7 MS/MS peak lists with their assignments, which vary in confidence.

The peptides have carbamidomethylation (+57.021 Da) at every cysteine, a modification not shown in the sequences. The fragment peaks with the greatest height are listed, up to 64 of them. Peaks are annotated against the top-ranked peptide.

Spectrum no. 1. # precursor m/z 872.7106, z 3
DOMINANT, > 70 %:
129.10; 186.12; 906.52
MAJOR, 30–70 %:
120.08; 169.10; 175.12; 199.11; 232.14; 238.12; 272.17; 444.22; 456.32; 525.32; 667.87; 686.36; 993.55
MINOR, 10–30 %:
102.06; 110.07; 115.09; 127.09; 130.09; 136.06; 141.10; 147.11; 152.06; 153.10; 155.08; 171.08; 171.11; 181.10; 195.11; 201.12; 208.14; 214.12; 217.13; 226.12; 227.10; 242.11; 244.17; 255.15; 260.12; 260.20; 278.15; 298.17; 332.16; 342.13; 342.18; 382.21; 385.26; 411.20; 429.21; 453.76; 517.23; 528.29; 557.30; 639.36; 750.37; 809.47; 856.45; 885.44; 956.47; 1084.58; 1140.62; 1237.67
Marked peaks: imm. F at 120.08, b2-H2O at 171.08, y1 at 175.12, y3++ at 186.12, b3-H2O at 242.11, y2-NH3 at 255.15, b3 at 260.12, y2 at 272.17, int PFS at 332.16, int PPF at 342.18, int PGLN at 382.21, int PPFS at 429.21, y9++ at 453.76, y5 at 525.32, y6 at 639.36, y13++ at 667.87, y8 at 809.47, y9 at 906.52, y10 at 993.55, y11 at 1140.62, y12 at 1237.67
Leading candidate: TSAATM(ox)S(ph)SNPGT(ph)PPFSPGLNPGVPR [0.20] or TSAATM(ox)SS(ph)NPGT(ph)PPFSPGLNPGVPR [0.20] or TSAAT(ph)M(ox)SSNPGT(ph)PPFSPGLNPGVPR [0.15] or TSAATM(ox)S(ph)S(ph)NPGTPPFSPGLNPGVPR [0.15]
Localization is not certain.
Measured neutral mass: 2615.110 Da

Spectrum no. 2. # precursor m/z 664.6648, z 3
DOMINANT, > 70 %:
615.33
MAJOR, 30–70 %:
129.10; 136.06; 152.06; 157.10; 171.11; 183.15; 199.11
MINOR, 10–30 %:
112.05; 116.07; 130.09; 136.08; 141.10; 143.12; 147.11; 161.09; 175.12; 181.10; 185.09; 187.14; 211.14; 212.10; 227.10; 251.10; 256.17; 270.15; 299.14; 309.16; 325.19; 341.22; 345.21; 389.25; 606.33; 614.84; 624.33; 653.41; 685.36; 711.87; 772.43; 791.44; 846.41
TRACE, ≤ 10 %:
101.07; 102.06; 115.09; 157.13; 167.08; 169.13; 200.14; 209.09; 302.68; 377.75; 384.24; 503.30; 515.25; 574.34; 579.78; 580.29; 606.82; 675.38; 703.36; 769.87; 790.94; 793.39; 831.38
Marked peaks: a2 at 129.10, y1-NH3 at 130.09, y1 at 147.11, b2 at 157.10, b3 at 256.17, y4 at 389.25, y5 at 503.30, y6 at 574.34, y7 at 675.38, y15++ at 769.87, y8 at 772.43
Leading candidate: VGVPTPINSSTS(ph)PTANGGKK [0.45] or VGVPTPINSS(ph)TSPTANGGKK [0.20] or VGVPTPINS(ph)STSPTANGGKK [0.15] or VGVPTPINSST(ph)SPTANGGKK [0.10]
Localization is not certain.
Organism: Neurospora crassa | Measured neutral mass: 1990.973 Da

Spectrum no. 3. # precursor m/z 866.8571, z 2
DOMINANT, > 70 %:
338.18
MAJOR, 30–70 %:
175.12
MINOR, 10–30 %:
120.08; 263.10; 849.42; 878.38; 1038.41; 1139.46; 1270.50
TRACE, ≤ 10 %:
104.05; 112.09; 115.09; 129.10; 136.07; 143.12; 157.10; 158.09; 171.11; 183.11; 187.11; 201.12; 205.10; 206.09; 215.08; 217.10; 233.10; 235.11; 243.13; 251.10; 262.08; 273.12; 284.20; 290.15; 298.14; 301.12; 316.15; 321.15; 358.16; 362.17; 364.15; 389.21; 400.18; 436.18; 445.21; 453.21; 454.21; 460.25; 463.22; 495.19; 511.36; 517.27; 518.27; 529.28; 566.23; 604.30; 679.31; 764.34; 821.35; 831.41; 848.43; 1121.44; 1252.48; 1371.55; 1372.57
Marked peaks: imm. M at 104.05, imm. R-NH3 at 112.09, imm. F at 120.08, int AV-CO at 143.12, y1-NH3 at 158.09, int AV at 171.11, y1 at 175.12, int VT-H2O at 183.11, int VT at 201.12, int TM-CO at 205.10, int TM-H2O at 215.08, int TM at 233.10, a2 at 235.11, int TC at 262.08, b2 at 263.10, y2-NH3 at 273.12, y2 at 290.15, int DVT-H2O at 298.14, int DVT at 316.15, b3 at 362.17, y3 at 389.21, b4-H2O at 445.21, y4 at 460.25, b4 at 463.22, y5 at 517.27, y6 at 604.30, y7 at 764.34, y8 at 821.35, y9 at 878.38, y10 at 1038.41, y11-H2O at 1121.44, y11 at 1139.46, y12-H2O at 1252.48, y12 at 1270.50, y13 at 1371.55
Leading candidate: FDVTMTCGGCSGAVDR [0.99]
PTMs: only the fixed ones | Calculated monoisotopic mass: 1731.7015 Da | Precursor error: -1.1 ppm | Organism: Neurospora crassa | Measured neutral mass: 1731.700 Da

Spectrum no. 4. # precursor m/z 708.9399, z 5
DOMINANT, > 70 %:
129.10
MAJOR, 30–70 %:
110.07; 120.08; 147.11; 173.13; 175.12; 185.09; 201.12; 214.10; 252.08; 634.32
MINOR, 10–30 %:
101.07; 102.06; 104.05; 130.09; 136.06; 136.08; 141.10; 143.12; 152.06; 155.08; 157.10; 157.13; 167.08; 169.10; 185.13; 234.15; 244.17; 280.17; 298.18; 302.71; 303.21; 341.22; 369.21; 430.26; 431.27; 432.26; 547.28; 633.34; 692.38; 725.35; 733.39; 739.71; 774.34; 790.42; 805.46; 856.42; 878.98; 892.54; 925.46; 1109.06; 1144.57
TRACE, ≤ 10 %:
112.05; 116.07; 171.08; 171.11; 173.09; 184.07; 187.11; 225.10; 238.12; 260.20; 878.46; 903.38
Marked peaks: imm. Q at 101.07, imm. E at 102.06, imm. H at 110.07, y1 at 175.12, b2-H3PO4 at 184.07, y20+++ at 739.71, y15++ at 856.42, y20++ at 1109.06, y21++ at 1144.57
Leading candidate: NS(ph)SSQTSIAPSIAPSIAHSTTTSHSHNQLLTER [0.20] or NSSS(ph)QTSIAPSIAPSIAHSTTTSHSHNQLLTER [0.10] or NSS(ph)SQTSIAPSIAPSIAHSTTTSHSHNQLLTER [0.10] or NSSSQTS(ph)IAPSIAPSIAHSTTTSHSHNQLLTER [0.10]
Localization is not certain.
Measured neutral mass: 3539.663 Da

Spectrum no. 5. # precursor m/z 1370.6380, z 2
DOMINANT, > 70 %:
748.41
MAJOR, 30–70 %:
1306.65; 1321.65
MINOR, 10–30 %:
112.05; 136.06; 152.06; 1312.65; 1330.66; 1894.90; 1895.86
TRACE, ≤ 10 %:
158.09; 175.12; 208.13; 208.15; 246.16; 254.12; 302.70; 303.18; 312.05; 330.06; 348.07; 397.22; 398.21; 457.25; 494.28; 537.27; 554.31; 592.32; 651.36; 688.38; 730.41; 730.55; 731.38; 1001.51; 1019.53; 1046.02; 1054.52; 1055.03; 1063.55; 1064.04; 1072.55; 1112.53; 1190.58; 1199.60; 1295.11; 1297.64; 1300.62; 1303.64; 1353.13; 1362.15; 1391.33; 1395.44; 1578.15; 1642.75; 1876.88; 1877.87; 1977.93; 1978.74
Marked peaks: y1-NH3 at 158.09, y1 at 175.12, y2 at 246.16, y3 at 303.18, y5 at 457.25, y6-NH3 at 537.27, y6 at 554.31, y7 at 651.36, y8-NH3 at 731.38, y8 at 748.41, y11-H3PO4 at 1001.51, y24-H3PO4++ at 1063.55, y24++ at 1112.53, p-H3PO4++ at 1321.65, b22-H3PO4 at 1894.90
Leading candidate: ASSPSSPPAGGSTGVSSARPSS(ph)PPPPGGAR [0.25] or ASSPSSPPAGGSTGVSS(ph)ARPSSPPPPGGAR [0.20] or ASSPSSPPAGGSTGVS(ph)SARPSSPPPPGGAR [0.15] or ASSPSSPPAGGS(ph)TGVSSARPSSPPPPGGAR [0.10]
Localization is not certain.
Measured neutral mass: 2739.261 Da

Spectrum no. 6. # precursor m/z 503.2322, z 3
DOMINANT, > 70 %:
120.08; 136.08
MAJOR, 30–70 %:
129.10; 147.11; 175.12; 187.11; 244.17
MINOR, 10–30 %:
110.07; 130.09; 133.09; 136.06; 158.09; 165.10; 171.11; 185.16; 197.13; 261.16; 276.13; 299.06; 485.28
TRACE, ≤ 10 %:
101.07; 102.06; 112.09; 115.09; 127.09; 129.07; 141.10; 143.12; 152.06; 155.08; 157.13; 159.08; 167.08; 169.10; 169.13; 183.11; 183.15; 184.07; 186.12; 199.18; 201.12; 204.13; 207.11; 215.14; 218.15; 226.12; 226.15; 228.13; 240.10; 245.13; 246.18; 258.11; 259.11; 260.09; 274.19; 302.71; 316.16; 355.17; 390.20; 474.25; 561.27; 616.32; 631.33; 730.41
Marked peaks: imm. F at 120.08, y1-H2O at 129.10, y1-NH3 at 130.09, imm. Y at 136.08, y1 at 147.11, b2-NH3 at 169.10, b2 at 186.12, y2-H2O at 226.15, y2 at 244.17, int SDG at 260.09, b7-H3PO4++ at 316.16, y7++ at 390.20, y6 at 616.32, b7-H3PO4 at 631.33
Leading candidate: GKSAAS(ph)FYSDGIPK [0.55] or GKS(ph)AASFYSDGIPK [0.25] or GKSAASFY(ph)SDGIPK [0.10]
Localization is not certain.
Organism: Neurospora crassa | Measured neutral mass: 1506.675 Da

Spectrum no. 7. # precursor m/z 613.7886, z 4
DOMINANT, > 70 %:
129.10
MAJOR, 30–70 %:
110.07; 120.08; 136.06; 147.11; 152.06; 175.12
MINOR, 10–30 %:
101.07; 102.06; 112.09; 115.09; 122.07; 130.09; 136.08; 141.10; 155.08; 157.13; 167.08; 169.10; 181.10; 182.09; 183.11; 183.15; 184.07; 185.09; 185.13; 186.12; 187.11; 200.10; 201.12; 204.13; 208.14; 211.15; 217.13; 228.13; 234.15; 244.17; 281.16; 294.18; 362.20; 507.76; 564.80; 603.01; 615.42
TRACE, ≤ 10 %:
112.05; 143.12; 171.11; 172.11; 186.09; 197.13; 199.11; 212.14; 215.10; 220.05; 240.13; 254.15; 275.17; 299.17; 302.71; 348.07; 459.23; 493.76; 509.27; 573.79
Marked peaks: a1 at 101.07, imm. E at 102.06, imm. R-NH3 at 112.09, y1-H2O at 129.10, y1-NH3 at 130.09, y1 at 147.11, a2 at 172.11, b2-H2O at 182.09, y2-H2O at 186.12, y2-NH3 at 187.11, b2 at 200.10, y2 at 204.13, y3 at 275.17, b3-H2O at 281.16, b3 at 299.17, y4 at 362.20, y10++ at 509.27, y11++ at 573.79
Leading candidate: QAVPIKEEDT(ph)DEDRVDAVSAGK [0.90]
PTMs: phosphorylation on T10 | Calculated monoisotopic mass: 2451.1166 Da | Precursor error: +3.5 ppm | Organism: Neurospora crassa | Measured neutral mass: 2451.125 Da

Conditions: The sample under study is from Neurospora crassa. The sample was digested using trypsin. The measurements were made on Q Exactive.